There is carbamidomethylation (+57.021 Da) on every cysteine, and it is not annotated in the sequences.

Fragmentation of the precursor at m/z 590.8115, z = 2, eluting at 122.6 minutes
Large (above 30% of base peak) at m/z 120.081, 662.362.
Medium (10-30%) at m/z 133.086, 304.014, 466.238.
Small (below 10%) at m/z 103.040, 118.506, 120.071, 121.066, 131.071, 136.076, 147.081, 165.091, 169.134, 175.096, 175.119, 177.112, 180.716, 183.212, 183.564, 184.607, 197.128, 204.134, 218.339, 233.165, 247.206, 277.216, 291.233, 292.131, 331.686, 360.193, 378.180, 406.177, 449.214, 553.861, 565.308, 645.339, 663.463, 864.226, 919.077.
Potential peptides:
- [Gln->pyro-Glu]-QFFIPVYQR | firm, 99%
Bonds covered: 5 of 8
Species: Helicobacter cinaedi
Precursor neutral mass: 1179.608 Da
Residues the ladder does not order: Q1-F3, Y7-Q8
Annotated peaks: y1 (175.119); y3 (466.238); y4 (565.308); y5 (662.362); y5 2+ (331.686); b3 (406.177); y3-NH3 (449.214); y5-NH3 (645.339); a3 (378.180); int PV-CO (169.134); int PV (197.128); int YQ (292.131); int PVY (360.193); F immonium (120.081); Y immonium (136.076)

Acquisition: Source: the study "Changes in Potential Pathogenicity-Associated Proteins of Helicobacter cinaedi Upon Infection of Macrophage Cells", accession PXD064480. The biological source of the sample is Helicobacter cinaedi CCUG 18818 = ATCC BAA-847. Experimental condition: strain: ATCC BAA-847. The proteins had been digested by trypsin. Instrument of acquisition: Q Exactive HF.